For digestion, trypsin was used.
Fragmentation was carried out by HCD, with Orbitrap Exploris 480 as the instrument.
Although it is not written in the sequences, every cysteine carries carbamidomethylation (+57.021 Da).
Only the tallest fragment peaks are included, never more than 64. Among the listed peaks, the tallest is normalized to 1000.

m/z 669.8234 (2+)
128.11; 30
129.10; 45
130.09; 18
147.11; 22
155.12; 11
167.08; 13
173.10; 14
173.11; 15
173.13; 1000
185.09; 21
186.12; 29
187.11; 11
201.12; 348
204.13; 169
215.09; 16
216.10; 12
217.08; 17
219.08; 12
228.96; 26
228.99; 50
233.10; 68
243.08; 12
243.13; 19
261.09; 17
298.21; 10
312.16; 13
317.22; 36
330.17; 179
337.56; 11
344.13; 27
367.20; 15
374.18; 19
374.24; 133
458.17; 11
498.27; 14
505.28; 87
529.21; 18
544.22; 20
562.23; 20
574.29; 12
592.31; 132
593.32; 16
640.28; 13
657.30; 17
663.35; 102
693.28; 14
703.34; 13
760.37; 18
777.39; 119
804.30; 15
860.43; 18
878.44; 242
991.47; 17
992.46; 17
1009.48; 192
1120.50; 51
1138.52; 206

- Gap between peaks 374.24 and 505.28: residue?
  A gap of 131.04 fits methionine (M), residue mass 131.04.

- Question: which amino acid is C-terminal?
  Residue: lysine (K).

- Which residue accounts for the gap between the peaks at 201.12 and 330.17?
  A residue mass of 129.04, that of glutamate (E), matches the observed gap of 129.05.

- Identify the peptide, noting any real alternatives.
  SIEMTNASMGIGK (very strong, 99%)

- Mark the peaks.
  147.11 y1, 204.13 y2, 317.22 y3, 374.24 y4, 505.28 y5, 592.31 y6, 663.35 y7, 777.39 y8, 878.44 y9, 1009.48 y10, 1138.52 y11, 201.12 b2, 330.17 b3, 129.10 y1-H2O, 130.09 y1-NH3, 186.12 y2-H2O, 187.11 y2-NH3, 760.37 y8-NH3, 860.43 y9-H2O, 991.47 y10-H2O, 992.46 y10-NH3, 312.16 b3-H2O, 173.13 a2, 215.09 internal-MT-H2O, 216.10 internal-TN, 219.08 internal-SM, 233.10 internal-MT, 243.08 internal-EM-H2O, 243.13 internal-IE, 261.09 internal-EM

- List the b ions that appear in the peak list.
  b2 and b3.

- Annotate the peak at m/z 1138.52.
  m/z 1138.52 is due to y11, that is, the last 11 residues (EMTNASMGIGK), charge 1+.

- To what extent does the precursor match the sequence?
  theoretical_mz=669.8232; error=+0.2 ppm.